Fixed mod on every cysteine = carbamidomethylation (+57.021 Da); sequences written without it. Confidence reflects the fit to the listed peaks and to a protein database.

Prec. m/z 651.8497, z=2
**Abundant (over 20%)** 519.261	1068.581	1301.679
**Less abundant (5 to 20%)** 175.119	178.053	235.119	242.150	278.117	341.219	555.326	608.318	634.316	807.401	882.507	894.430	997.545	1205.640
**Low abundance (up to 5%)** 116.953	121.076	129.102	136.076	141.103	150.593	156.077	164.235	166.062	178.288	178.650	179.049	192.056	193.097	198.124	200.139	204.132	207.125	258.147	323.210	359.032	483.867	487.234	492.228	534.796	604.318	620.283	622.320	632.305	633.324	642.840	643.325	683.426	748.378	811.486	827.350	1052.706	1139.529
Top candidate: PHADAQKPSPVR (0.99)
Elemental formula: C56H91N19O17
Calculated monoisotopic mass: 1301.6840 Da
Precursor error: +0.6 ppm
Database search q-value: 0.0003
Protein: MKIAA0187 protein (Bms1, Q6ZQH0)
Protein's organism: Mus musculus
Stretches of unproven order: P8-V11
Peak assignments: y1 = 175.12 | y5 = 555.33 | y6 = 683.43 | y7 = 811.49 | y8 = 882.51 | y9 = 997.55 | y10 = 1068.58 | y10^2+ = 534.80 | y11 = 1205.64 | b2 = 235.12 | b5 = 492.23 | b6 = 620.28 | b7 = 748.38 | a2 = 207.13 | parent-H2O^2+ = 642.84 | parent-NH3^2+ = 643.33

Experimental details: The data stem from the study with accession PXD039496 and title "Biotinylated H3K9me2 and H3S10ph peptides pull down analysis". This sample is of Mus musculus origin. The sample: strain: EGFP-SSC cell line; material: spermatogonial stem cell lysate; time: 48 h differentiation co-culture; extract: biotin-streptavidin peptide pull-down, on-bead digest. Cleaved with trypsin. The instrument in this experiment was Orbitrap Fusion Lumos. Note that fragments of known charge are reported as if singly charged.